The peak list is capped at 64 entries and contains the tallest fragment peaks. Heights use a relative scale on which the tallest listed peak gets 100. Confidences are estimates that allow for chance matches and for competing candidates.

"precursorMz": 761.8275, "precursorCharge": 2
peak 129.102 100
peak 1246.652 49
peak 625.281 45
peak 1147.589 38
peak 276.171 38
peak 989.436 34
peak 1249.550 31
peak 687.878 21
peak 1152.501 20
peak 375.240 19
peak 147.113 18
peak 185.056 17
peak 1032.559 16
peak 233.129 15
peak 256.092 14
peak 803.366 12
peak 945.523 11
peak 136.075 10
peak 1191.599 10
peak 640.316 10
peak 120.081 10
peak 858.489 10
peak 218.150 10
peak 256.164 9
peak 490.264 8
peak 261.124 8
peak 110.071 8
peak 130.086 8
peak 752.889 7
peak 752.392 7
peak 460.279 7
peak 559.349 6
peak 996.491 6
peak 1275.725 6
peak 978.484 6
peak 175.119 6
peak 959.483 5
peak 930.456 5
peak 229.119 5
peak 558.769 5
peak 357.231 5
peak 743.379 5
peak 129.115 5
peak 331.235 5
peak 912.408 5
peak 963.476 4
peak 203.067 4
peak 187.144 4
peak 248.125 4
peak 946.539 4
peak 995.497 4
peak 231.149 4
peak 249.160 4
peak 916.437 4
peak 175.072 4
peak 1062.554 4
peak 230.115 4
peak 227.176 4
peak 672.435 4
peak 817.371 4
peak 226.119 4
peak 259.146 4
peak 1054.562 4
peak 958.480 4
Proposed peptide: DSAPYGEYGSWYK, 99%
Precursor mass error: -0.5 ppm
Intensity explained: 43%
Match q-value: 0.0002
Protein's organism: Mus musculus
Neutral mass: 1521.640 Da
Residues whose order the peaks leave open: D1-S2, G6-E7, G9-Y12
What each peak is:
129.102: y1-H2O
625.281: y10 2+
989.436: y8
1249.550: y10
1152.501: y9
147.113: y1
185.056: b2-H2O
256.092: b3-H2O
803.366: y6
136.075: imm(Y)
640.316: y5
130.086: y1-NH3
203.067: b2
175.072: a2
Probably mixed in: FKVDSSGEIVELAK, 2+, precursor 761.41. Ions: y2 218.150, b2 276.171, y3 331.235, b3 375.240, y4 460.279, b4 490.264, y5 559.349, y8 858.489, y9 945.523, b9 963.476, y10 1032.559, b10 1062.554, y11 1147.589, y12 1246.652

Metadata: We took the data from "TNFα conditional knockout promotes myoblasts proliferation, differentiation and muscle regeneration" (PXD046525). Biological source: Mus musculus. Recorded for this sample: material: primary myoblasts; genotype: floxed control (Tnf flox); time: 2 days differentiation; extract: cytoplasmic protein fraction. Proteins were digested with trypsin. The fragmentation method was HCD, and the measurements were made on Orbitrap Exploris 480.